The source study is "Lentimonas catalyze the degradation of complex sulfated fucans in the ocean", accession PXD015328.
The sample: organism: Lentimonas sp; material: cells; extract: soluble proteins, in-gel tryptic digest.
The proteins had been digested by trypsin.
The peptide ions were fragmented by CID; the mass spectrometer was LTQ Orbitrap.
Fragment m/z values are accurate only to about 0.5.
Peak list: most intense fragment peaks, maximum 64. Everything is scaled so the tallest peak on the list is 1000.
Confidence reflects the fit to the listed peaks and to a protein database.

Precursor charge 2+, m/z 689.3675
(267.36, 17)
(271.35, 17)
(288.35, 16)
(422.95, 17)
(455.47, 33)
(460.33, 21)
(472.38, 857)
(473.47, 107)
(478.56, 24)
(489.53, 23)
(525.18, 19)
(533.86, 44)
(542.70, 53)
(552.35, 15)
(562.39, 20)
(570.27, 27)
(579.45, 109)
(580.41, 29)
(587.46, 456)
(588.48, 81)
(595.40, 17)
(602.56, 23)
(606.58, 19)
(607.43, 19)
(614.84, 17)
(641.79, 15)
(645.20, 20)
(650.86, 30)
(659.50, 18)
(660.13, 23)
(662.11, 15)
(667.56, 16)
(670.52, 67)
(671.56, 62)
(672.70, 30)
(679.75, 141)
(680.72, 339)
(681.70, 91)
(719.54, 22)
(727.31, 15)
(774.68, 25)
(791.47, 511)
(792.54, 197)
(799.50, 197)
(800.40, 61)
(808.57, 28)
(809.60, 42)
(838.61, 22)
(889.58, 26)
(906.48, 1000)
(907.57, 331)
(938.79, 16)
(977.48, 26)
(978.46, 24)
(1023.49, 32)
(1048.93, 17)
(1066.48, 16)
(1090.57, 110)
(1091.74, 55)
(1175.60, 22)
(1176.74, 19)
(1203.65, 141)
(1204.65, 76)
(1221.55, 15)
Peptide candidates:
1. FFQRPDDAIIR [firm]
Modifications: none
Precursor mass error: +0.3 ppm
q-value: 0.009
Observed mass: 1376.720 Da
Explained peaks:
| m/z | ion |
|---|---|
| 906.48 | b7 |
| 472.38 | y4 |
| 791.47 | b6 |
| 587.46 | y5 |
| 680.72 | precursor-H2O++ |
| 907.57 | b7 M+1 |
| 792.54 | b6 M+1 |
| 799.50 | y7 |
| 1203.65 | b10 |
| 1090.57 | b9 |
| 579.45 | b4 |
| 473.47 | y4 M+1 |
| 588.48 | y5 M+1 |
| 1204.65 | b10 M+1 |
| 800.40 | y7 M+1 |
| 1091.74 | b9 M+1 |
| 455.47 | y4-NH3 |
| 580.41 | b4 M+1 |
| 977.48 | b8 |
| 889.58 | b7-NH3 |
| 478.56 | y8++ |
| 1175.60 | a10 |
| 562.39 | b4-NH3 |